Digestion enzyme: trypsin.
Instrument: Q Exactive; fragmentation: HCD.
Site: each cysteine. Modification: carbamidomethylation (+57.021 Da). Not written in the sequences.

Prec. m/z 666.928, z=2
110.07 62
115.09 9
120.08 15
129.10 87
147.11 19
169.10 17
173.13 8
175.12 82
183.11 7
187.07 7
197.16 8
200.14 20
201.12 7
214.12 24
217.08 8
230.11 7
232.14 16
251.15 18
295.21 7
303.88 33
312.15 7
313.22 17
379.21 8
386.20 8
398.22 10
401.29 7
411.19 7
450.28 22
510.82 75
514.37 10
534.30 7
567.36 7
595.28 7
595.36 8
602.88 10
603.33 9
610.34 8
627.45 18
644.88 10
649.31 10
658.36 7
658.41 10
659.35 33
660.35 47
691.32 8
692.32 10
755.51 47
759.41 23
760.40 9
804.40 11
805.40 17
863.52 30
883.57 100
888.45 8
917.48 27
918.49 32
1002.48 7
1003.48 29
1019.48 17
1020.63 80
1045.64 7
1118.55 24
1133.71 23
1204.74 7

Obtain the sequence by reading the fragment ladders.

A neutral mass of 1331.841 Da follows from the precursor at m/z 666.928 with charge 2+.

Start at 19.018 (water plus a proton) and follow the y series from the C-terminus:
y1 175.12: +156.10 = R
y3 401.29: +226.17 = maybe L/I + L/I
y4 514.37: +113.08 = L/I
y5 627.45: +113.08 = L/I
y6 755.51: +128.06 = Q
y7 883.57: +128.06 = Q
y8 1020.63: +137.06 = H
y9 1133.71: +113.08 = L/I
y10 1204.74: +71.03 = A
Last y -> MH+ (whole peptide): 128.11 = K

Starting from a proton (1.007), the b series reads from the N-terminus:
b2 200.14: +199.13 = a gap consistent with A + K
b3 313.22: +113.08 = L/I
b4 450.28: +137.06 = H
b? 1045.64: +595.36 = a gap that this step does not resolve
Last b ion to whole peptide (MH+, less water): 269.20 = a gap consistent with L/I + R

The complement of y 401.29 lies 113.07 from b 1045.64: L/I
The complement of y 175.12 lies 113.10 from b 1045.64: L/I

Spectrum assigned to KAIHQQILLLR (calc. 1331.840 Da). Caveat: nothing in these steps tells L from I.

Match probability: 0.99
Annotation: immonium H at 110.07, y1 at 175.12, b2-NH3 at 183.11, b2 at 200.14, int(IH) at 251.15, b3-H2O at 295.21, b3 at 313.22, int(IHQ) at 379.21, y3 at 401.29, b4 at 450.28, y8²⁺ at 510.82, y4 at 514.37, y9²⁺ at 567.36, y10²⁺ at 602.88, y5 at 627.45, p-NH3²⁺ at 658.41, y6 at 755.51, y7 at 883.57, y8 at 1020.63, b9 at 1045.64, y9 at 1133.71, y10 at 1204.74